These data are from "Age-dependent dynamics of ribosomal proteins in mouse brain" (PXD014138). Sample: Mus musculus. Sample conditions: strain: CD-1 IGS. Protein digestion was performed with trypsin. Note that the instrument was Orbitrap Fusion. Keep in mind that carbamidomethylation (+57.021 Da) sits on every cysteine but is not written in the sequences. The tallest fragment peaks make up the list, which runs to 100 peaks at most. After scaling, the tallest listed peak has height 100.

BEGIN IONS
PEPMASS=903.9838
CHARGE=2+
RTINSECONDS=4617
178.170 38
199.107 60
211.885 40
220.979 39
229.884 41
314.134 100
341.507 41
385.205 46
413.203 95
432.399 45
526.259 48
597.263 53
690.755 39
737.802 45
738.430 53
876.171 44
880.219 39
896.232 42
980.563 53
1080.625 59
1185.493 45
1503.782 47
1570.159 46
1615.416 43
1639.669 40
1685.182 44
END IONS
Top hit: [Formyl]-GLDVDSLVIEHIQVNK
Estimated confidence: 40%
Identified fragments: {"b(2)": 199.11, "b(3)": 314.13, "a(4)": 385.21, "b(4)": 413.20, "y(6)": 738.43, "y(8)": 980.56}